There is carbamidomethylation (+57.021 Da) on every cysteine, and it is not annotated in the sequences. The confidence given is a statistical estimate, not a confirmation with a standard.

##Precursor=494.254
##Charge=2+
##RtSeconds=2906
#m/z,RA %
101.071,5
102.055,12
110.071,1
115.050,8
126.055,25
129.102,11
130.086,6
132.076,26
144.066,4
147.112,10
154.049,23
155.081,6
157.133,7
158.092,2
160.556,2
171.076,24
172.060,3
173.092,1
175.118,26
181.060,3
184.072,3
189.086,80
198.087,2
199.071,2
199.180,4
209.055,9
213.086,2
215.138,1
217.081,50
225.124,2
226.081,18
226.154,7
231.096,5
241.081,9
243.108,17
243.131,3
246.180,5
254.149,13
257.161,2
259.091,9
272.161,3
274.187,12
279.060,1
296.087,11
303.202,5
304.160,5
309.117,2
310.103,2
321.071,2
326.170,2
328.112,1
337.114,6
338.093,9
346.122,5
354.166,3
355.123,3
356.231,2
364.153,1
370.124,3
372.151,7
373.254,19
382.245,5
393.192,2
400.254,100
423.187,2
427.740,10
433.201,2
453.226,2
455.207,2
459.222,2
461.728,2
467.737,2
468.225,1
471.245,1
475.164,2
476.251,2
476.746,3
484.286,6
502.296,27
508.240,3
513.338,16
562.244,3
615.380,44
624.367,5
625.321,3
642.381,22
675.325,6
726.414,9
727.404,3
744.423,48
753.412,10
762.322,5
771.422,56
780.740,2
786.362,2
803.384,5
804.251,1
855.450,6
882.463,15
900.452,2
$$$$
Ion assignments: 102.055 [immonium E], 129.102 [y1-H2O], 130.086 [y1-NH3], 147.112 [y1], 189.086 [a2], 199.071 [b2-H2O], 217.081 [b2], 246.180 [y2], 254.149 [internal-PGV], 303.202 [y3], 328.112 [b3-H2O], 346.122 [b3], 382.245 [y4-H2O], 400.254 [y4], 475.164 [b4], 513.338 [y5], 624.367 [y6-H2O], 642.381 [y6], 753.412 [y7-H2O], 771.422 [y7]
Possible identities:
1. SEEELPGVK, near certain, 99%
Modified residues: none; Monoisotopic mass: 986.4920 Da; Source protein: Dynein axonemal heavy chain 10 (DNAH10, Q8IVF4); Order not shown by the fragments: S1-E2

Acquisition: The sample originates from Homo sapiens. Experimental condition: material: ejaculated spermatozoa. The protease used was trypsin. MS/MS fragmentation: HCD.